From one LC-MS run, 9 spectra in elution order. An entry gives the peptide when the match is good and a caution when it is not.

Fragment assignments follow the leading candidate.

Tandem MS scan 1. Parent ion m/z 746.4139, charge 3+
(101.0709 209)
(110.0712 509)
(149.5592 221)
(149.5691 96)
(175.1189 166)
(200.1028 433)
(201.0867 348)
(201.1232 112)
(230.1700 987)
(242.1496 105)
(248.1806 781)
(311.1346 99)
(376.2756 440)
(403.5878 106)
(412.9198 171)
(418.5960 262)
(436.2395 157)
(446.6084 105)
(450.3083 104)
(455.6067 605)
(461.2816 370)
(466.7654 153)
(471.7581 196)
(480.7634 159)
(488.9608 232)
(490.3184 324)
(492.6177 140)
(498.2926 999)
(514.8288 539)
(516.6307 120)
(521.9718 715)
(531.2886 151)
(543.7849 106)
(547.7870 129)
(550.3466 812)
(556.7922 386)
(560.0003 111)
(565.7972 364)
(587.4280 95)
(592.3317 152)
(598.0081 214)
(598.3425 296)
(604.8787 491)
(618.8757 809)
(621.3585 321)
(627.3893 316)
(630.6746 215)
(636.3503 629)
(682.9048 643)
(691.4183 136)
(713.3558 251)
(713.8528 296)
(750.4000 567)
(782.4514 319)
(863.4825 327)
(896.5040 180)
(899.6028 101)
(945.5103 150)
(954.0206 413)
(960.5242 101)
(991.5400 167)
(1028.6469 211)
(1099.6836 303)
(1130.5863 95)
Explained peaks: 101.0709 (imm(Q)), 110.0712 (imm(H)), 200.1028 (y_2-H2O), 201.0867 (y_2-NH3), 230.1700 (cleaved tag), 450.3083 (b_4²⁺), 514.8288 (b_5²⁺), 550.3466 (b_6²⁺), 587.4280 (b_1), 618.8757 (b_7²⁺), 682.9048 (b_8²⁺), 782.4514 (b_10²⁺), 896.5040 (b_12²⁺), 899.6028 (b_4), 945.5103 (b_13-NH3²⁺), 954.0206 (b_13²⁺), 1028.6469 (b_5), 1099.6836 (b_6)
Likeliest peptide: (+229.16)-K(+229.16)ALQEAHQQALDDLQA (secure, 99%)

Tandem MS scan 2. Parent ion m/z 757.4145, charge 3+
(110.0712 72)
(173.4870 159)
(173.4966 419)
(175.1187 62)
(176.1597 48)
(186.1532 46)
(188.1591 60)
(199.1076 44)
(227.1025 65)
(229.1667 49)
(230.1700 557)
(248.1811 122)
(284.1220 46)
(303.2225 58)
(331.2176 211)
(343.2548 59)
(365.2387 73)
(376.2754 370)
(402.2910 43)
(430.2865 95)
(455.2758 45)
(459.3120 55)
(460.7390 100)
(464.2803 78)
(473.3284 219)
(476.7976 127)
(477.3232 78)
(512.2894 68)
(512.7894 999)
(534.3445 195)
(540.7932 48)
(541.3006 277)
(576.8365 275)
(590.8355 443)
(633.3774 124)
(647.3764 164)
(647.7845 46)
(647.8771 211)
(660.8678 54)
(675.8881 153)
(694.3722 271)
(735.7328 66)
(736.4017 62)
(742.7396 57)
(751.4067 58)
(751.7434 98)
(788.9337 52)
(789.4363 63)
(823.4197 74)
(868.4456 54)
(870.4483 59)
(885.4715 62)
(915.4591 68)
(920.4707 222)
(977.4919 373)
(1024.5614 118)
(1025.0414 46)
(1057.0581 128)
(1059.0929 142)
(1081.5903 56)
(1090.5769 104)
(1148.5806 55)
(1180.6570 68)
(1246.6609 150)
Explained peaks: 230.1700 (cleaved tag), 376.2754 (y_1), 460.7390 (y_5²⁺), 751.4067 (p-H2O³⁺), 751.7434 (p-NH3³⁺), 920.4707 (y_5), 977.4919 (y_6), 1081.5903 (b_9), 1090.5769 (y_7), 1180.6570 (b_10)
Likeliest peptide: (+229.16)-ASFGATVFAVLGFAM(+31.99)YK(+229.16) (uncertain, 40%); else other (uncertain, 60%)

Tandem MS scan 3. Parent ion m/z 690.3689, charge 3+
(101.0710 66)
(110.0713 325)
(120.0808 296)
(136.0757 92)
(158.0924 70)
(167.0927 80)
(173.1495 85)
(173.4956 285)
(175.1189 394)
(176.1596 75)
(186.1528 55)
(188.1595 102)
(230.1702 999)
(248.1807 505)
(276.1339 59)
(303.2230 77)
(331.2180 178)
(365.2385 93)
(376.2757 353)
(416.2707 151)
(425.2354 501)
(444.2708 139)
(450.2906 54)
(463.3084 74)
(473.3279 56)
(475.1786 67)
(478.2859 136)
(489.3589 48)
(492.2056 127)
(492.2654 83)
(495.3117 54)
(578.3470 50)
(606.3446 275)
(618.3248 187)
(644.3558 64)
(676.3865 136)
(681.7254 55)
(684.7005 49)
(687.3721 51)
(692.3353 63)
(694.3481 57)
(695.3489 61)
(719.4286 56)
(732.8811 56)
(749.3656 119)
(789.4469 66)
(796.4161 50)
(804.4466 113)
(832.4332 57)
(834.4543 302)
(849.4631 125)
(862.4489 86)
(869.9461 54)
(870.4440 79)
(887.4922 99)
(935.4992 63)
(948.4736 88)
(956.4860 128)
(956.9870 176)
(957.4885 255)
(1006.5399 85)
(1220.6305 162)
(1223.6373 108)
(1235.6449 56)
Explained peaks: 101.0710 (imm(Q)), 120.0808 (imm(F)), 158.0924 (y_1-NH3), 175.1189 (y_1), 230.1702 (cleaved tag), 303.2230 (a_1), 331.2180 (b_1), 450.2906 (a_2), 478.2859 (b_2), 618.3248 (y_8²⁺), 684.7005 (p-NH3³⁺), 796.4161 (y_11²⁺), 834.4543 (b_5), 869.9461 (y_12²⁺), 870.4440 (y_12²⁺+i), 935.4992 (b_6), 1006.5399 (y_6), 1235.6449 (y_8)
Likeliest peptide: (+229.16)-TFDQLTQEESK(+229.16)ER (favoured, 75%); else other (outside chance, 25%)

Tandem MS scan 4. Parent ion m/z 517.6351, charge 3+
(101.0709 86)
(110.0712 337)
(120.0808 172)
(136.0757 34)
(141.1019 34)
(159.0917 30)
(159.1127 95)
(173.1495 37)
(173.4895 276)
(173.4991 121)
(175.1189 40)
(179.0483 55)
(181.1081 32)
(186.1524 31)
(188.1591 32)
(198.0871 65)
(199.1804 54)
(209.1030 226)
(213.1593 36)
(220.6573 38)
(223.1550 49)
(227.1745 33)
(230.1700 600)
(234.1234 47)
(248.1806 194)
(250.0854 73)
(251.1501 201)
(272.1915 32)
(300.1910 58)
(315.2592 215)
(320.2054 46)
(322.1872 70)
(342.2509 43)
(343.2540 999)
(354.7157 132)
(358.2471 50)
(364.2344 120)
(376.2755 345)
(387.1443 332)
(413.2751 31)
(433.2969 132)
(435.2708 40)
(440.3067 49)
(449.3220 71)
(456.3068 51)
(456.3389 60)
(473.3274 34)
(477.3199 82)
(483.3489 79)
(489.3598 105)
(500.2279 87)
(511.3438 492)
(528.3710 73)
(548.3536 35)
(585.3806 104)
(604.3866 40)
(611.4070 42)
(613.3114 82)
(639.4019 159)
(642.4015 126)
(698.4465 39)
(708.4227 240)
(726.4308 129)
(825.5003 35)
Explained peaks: 101.0709 (imm(Q)), 110.0712 (imm(H)), 179.0483 (y_1), 181.1081 (internal-HA-CO), 199.1804 (internal-IL-CO), 209.1030 (internal-HA), 213.1593 (internal-VI), 223.1550 (internal-LH-CO), 227.1745 (internal-IL), 230.1700 (cleaved tag), 250.0854 (y_2), 251.1501 (internal-LH), 300.1910 (internal-SVI), 315.2592 (a_1), 322.1872 (internal-LHA), 343.2540 (b_1), 364.2344 (internal-LLH), 387.1443 (y_3), 413.2751 (internal-SVIL), 435.2708 (internal-LLHA), 440.3067 (b_2), 477.3199 (internal-ILLH), 483.3489 (a_3), 500.2279 (y_4), 511.3438 (b_3), 611.4070 (a_4), 613.3114 (y_5), 639.4019 (b_4), 642.4015 (b_10-H2O²⁺), 708.4227 (b_5-H2O), 726.4308 (b_5), 825.5003 (b_6)
Likeliest peptide: (+229.16)-IPAQSVILLHAC(+57.02) (secure, 99%)

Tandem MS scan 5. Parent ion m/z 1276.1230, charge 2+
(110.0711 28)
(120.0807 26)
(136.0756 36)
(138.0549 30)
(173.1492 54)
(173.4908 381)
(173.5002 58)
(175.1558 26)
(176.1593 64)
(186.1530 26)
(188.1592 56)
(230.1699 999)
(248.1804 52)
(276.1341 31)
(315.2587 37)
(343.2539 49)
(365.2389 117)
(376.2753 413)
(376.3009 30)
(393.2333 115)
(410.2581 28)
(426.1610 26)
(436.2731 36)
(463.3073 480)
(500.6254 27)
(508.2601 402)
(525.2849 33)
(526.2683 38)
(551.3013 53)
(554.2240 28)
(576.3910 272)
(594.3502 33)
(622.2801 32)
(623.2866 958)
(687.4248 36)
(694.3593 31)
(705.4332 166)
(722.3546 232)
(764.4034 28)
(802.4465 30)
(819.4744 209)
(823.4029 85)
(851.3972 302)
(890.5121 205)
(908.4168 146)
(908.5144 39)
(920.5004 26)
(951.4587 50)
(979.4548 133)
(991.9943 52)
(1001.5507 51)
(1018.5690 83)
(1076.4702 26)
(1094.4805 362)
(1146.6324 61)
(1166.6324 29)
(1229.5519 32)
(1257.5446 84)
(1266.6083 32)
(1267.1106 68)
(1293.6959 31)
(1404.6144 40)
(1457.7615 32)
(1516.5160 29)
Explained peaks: 120.0807 (imm(F)), 136.0756 (imm(Y)), 230.1699 (cleaved tag), 276.1341 (internal-FQ), 365.2389 (a_1), 376.2753 (y_1), 393.2333 (b_1), 463.3073 (y_2), 508.2601 (b_2), 554.2240 (internal-N(+0.98)YFQ), 576.3910 (y_3), 623.2866 (b_3), 687.4248 (y_4-H2O), 694.3593 (a_4), 705.4332 (y_4), 722.3546 (b_4), 802.4465 (y_5-NH3), 819.4744 (y_5), 823.4029 (a_5), 851.3972 (b_5), 890.5121 (y_6), 908.4168 (b_6), 951.4587 (a_7), 979.4548 (b_7), 1001.5507 (y_7-NH3), 1018.5690 (y_7), 1076.4702 (b_8-H2O), 1094.4805 (b_8), 1146.6324 (y_8), 1229.5519 (a_9), 1257.5446 (b_9), 1266.6083 (p-H2O²⁺), 1267.1106 (p-NH3²⁺), 1293.6959 (y_9), 1404.6144 (b_10)
Likeliest peptide: (+229.16)-YDDVEGAN(+0.98)YFQQANELSK(+229.16) at M+1 (probable, 90%)

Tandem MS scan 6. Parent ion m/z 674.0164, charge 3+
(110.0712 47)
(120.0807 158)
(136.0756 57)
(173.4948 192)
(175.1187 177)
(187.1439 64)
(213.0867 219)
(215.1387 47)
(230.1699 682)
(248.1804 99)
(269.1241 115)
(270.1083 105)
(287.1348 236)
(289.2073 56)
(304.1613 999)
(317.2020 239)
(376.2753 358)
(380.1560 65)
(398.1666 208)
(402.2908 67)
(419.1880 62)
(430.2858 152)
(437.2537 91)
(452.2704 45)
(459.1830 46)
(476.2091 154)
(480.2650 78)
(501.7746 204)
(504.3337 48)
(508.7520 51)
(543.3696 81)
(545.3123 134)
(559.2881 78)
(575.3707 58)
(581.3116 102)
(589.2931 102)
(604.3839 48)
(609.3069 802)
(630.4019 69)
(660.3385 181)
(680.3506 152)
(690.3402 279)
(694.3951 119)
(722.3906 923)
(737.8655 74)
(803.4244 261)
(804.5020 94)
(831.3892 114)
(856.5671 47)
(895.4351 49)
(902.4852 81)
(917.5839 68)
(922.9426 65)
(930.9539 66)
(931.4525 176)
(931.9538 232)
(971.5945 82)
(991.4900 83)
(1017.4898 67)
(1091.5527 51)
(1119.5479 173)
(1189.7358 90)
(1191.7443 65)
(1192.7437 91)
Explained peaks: 230.1699 (cleaved tag), 289.2073 (a_1), 317.2020 (b_1), 376.2753 (y_1), 402.2908 (a_2), 430.2858 (b_2), 504.3337 (y_3), 545.3123 (b_3), 660.3385 (b_4), 680.3506 (y_12²⁺), 737.8655 (y_13²⁺), 902.4852 (y_7-H2O)
Likeliest peptide: (+229.16)-SLDDDGLGPDDSVAGK(+229.16) at M+1 (uncertain, 55%); else other (uncertain, 45%)

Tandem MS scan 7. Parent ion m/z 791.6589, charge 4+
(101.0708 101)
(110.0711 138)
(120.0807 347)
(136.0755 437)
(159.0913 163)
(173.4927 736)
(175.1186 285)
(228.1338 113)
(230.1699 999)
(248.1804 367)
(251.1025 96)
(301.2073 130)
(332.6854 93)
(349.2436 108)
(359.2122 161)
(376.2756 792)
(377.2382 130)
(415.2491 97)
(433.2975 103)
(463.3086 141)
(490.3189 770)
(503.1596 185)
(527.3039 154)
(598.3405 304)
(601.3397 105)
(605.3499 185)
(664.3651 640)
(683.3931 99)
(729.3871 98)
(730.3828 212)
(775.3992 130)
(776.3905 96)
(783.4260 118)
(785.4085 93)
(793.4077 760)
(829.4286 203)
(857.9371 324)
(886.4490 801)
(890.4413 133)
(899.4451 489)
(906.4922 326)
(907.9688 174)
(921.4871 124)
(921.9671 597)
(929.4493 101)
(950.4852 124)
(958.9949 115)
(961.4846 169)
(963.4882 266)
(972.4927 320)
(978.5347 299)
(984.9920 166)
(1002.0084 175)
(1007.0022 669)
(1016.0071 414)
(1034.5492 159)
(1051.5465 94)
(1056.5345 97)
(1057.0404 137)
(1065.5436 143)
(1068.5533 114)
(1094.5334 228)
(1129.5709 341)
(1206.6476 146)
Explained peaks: 101.0708 (imm(Q)), 230.1699 (cleaved tag), 359.2122 (b_1), 376.2756 (y_1), 490.3189 (y_2), 601.3397 (b_3), 729.3871 (b_10²⁺), 730.3828 (b_4), 829.4286 (b_12²⁺), 857.9371 (b_13²⁺), 886.4490 (b_14²⁺), 921.9671 (b_15²⁺)
Likeliest peptide: (+229.16)-ELEEISERLEEAGGASSVQIEM(+57.02)NK(+229.16) (outside chance, 25%); else (+229.16)-ELEEISERLEEAGGASSVQIE(+57.02)MNK(+229.16) (outside chance, 15%); else other (uncertain, 60%)
The site of the modification is ambiguous.

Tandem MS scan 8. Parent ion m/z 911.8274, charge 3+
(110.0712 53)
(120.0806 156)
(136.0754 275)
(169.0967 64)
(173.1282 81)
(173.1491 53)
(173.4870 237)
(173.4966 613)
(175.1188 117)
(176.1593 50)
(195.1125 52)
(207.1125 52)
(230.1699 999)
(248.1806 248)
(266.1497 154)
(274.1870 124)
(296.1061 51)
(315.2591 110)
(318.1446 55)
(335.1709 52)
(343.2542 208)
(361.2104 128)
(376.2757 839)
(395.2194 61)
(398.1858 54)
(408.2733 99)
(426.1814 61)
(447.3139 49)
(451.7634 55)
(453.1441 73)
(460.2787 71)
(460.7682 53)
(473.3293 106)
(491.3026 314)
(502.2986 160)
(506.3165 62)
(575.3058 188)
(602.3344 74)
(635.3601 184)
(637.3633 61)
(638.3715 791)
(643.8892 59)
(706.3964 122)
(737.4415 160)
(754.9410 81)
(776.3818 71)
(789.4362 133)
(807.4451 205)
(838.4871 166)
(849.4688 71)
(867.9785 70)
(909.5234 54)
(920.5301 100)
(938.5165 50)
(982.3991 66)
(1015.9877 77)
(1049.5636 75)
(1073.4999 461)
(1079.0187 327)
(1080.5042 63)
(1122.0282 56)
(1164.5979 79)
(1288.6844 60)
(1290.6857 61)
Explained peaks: 175.1188 (y_1), 230.1699 (cleaved tag), 274.1870 (y_2), 361.2104 (b_1), 460.2787 (b_2), 502.2986 (y_4), 575.3058 (b_3), 776.3818 (b_5)
Likeliest peptide: (+229.16)-MVN(+0.98)SNLASVEELK(+229.16)EIDVEVR (favoured, 80%); else other (outside chance, 20%)

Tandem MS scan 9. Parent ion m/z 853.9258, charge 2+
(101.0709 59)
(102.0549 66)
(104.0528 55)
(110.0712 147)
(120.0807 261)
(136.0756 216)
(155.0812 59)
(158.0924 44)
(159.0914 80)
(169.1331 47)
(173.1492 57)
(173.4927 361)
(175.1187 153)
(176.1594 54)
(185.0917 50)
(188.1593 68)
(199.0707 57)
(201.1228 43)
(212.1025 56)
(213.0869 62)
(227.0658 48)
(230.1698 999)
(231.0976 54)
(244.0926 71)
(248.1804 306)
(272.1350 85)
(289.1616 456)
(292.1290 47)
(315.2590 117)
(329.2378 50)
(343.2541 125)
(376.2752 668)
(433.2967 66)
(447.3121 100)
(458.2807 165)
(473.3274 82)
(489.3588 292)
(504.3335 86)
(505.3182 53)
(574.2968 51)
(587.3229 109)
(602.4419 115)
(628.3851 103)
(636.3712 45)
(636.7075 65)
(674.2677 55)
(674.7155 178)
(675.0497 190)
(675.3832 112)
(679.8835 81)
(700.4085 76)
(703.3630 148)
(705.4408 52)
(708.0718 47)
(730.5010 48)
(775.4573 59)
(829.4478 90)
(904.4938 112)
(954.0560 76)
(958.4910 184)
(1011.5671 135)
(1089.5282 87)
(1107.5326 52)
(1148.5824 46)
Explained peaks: 102.0549 (imm(E)), 104.0528 (imm(M)), 158.0924 (y_1-NH3), 175.1187 (y_1), 230.1698 (cleaved tag), 272.1350 (y_2-NH3), 289.1616 (y_2), 315.2590 (a_1), 343.2541 (b_1), 458.2807 (b_2), 587.3229 (b_3), 700.4085 (b_4), 829.4478 (b_5), 958.4910 (b_6), 1089.5282 (b_7)
Likeliest peptide: (+229.16)-IDELEEMLTN(+0.98)NR (secure, 99%)

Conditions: The sample was obtained from Sus scrofa domesticus. Sample conditions: strain: Large White; material: myocardial tissue. Digestion protease: trypsin. The peptide ions were fragmented by HCD; the mass spectrometer was Orbitrap Fusion.